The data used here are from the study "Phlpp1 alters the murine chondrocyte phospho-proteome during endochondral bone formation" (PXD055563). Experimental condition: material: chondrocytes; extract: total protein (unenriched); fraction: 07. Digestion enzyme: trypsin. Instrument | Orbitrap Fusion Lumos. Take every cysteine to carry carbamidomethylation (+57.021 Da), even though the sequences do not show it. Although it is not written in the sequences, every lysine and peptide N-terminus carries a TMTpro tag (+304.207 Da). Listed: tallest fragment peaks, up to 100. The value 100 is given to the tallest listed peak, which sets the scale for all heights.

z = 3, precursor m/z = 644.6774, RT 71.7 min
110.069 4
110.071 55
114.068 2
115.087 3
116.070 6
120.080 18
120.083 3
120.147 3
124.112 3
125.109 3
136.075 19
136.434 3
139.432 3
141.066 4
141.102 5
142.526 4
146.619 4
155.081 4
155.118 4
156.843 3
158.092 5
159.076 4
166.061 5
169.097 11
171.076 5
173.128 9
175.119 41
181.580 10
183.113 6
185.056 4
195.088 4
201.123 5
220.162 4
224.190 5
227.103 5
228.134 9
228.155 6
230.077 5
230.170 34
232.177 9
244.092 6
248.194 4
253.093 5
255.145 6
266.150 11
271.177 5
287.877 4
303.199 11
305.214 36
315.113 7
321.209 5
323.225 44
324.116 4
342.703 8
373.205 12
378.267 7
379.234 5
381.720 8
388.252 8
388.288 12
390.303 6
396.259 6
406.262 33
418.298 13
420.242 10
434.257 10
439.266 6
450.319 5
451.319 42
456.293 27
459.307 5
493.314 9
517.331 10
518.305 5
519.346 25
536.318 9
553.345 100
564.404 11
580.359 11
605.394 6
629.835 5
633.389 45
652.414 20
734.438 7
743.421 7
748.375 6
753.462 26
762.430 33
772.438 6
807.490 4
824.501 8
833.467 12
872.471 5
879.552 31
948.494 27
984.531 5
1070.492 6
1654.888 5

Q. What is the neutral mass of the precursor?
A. 1931.010 Da, obtained as 3 × (m/z − 1.00728).

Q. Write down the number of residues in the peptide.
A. It has 15 residues.

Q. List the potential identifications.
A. TLNEADCATVPPAIR - 99%

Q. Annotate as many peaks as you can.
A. {"158.092": "y(1)-NH3", "175.119": "y(1)", "266.150": "internal-PPA", "271.177": "y(2)-NH3", "305.214": "cleaved tag", "378.267": "a(1)", "379.234": "internal-PPAI", "406.262": "b(1)", "439.266": "y(4)-NH3", "456.293": "y(4)", "519.346": "b(2)", "536.318": "y(5)-NH3", "553.345": "y(5)", "605.394": "a(3)", "633.389": "b(3)", "652.414": "y(6)", "734.438": "a(4)", "753.462": "y(7)", "762.430": "b(4)", "824.501": "y(8)", "833.467": "b(5)", "948.494": "b(6)", "984.531": "y(9)"}

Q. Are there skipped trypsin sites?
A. No missed cleavages.

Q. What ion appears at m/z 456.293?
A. The peak at m/z 456.293 is assigned to y(4), which represents the last 4 residues (PAIR), charge 1+.

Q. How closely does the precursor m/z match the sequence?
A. Against the calculated m/z of 644.6775, the error is -0.2 ppm.